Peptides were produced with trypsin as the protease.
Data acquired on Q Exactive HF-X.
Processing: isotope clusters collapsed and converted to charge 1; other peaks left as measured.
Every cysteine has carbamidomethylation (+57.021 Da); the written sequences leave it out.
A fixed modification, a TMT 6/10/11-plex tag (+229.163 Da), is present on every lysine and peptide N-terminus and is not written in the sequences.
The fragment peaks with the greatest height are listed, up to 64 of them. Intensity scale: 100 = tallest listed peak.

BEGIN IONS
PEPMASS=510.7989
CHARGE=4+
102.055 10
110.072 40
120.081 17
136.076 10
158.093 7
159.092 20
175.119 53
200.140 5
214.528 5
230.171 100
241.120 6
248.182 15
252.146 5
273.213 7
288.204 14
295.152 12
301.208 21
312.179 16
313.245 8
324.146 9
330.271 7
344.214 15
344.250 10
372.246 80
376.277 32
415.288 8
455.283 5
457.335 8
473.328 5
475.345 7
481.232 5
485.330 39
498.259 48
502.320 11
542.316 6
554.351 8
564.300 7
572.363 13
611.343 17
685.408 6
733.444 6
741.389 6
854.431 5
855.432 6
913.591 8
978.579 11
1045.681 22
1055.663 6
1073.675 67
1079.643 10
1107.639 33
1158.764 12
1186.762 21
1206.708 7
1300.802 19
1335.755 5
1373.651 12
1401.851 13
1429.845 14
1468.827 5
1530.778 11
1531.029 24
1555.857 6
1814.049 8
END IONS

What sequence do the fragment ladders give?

Converting the precursor at m/z 510.7989 (4+) to neutral mass gives 2039.166 Da.

Reading the y ions from the C-terminus, with water plus a proton (19.018) as the start:
y1 175.119: +156.101 = R
y2 312.179: +137.060 = H
y3 498.259: +186.080 = W
y4 611.343: +113.084 = L/I
y6 854.431: +243.088 = perhaps D + Q, or E + N, or G + W (order unknown)
y(n) 1468.827: +614.396 = an unresolved gap
y(n) 1555.857: +87.030 = S
Subtracting the last y ion from MH+: 484.32 = perhaps R + V, after taking off the terminal +229.16 (order unknown)

b series, read from the N-terminus, starting from a proton (1.007):
b1 301.208: +300.201 = A with the terminal +229.16
b2 372.246: +71.038 = A
b3 485.330: +113.084 = L/I
b4 572.363: +87.033 = S
b(n) 1073.675: +501.312 = an unresolved gap
b(n) 1186.762: +113.087 = L/I
b(n) 1300.802: +114.040 = N
b(n) 1429.845: +129.043 = E

Result: AALS[501.312 Da]LNELWHR, incomplete where a mass is shown. Leu and Ile weigh the same, so both are written L.

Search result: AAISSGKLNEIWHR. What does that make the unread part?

SGK(tmt) weighs 501.311, for the gap of 501.312.
Total: 2039.168 Da calculated, 2039.166 Da from the precursor.

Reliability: 0.99
Ion assignments:
102.055: imm E
110.072: imm H
158.093: y_1-NH3
159.092: imm W
175.119: y_1
230.171: intact tag
241.120: y_3-NH3²⁺
273.213: a_1
295.152: y_2-NH3
301.208: b_1
312.179: y_2
324.146: int. WH
344.250: a_2
372.246: b_2
415.288: int. GK
457.335: a_3
481.232: y_3-NH3
485.330: b_3
498.259: y_3
502.320: int. SGK
554.351: b_4-H2O
572.363: b_4
611.343: y_4
854.431: y_6
1045.681: a_7
1055.663: b_7-H2O
1073.675: b_7
1158.764: a_8
1186.762: b_8
1300.802: b_9
1401.851: a_10
1429.845: b_10
1468.827: y_10
1555.857: y_11